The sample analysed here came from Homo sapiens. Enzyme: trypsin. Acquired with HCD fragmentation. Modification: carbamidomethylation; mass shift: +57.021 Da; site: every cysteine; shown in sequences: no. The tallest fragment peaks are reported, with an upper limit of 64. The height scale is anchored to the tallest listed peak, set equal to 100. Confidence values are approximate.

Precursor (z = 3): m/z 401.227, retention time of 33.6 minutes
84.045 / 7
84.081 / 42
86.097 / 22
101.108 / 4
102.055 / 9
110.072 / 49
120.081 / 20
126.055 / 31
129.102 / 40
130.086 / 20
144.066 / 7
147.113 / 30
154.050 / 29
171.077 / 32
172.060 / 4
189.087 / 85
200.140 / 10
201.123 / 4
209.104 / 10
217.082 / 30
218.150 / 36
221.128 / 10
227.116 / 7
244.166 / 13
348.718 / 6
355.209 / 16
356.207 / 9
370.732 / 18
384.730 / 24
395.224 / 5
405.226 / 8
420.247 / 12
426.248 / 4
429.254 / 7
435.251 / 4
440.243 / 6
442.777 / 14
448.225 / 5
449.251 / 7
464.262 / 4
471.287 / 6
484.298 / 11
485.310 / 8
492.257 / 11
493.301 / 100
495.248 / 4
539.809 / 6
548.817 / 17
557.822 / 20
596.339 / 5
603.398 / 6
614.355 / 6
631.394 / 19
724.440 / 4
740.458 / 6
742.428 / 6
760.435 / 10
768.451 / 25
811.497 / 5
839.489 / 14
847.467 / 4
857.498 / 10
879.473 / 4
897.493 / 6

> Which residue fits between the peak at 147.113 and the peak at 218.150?
Gap of 71.037 observed, consistent with residue mass 71.037 for alanine (A).

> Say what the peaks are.
147.113 (y1) | 218.150 (y2) | 355.209 (y3) | 442.777 (y7++) | 493.301 (y8++) | 557.822 (y9++) | 217.082 (b2) | 847.467 (b7) | 129.102 (y1-H2O) | 130.086 (y1-NH3) | 200.140 (y2-H2O) | 201.123 (y2-NH3) | 484.298 (y8-H2O++) | 548.817 (y9-H2O++) | 189.087 (a2) | 395.224 (prec-H2O+++) | 209.104 (int. HA) | 405.226 (int. TFR) | 84.045 (imm E-H2O) | 84.081 (imm K-NH3) | 86.097 (imm L/I) | 101.108 (imm K) | 102.055 (imm E) | 110.072 (imm H) | 120.081 (imm F)

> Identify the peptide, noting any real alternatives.
SETFRLLHAK (almost certain, 99%)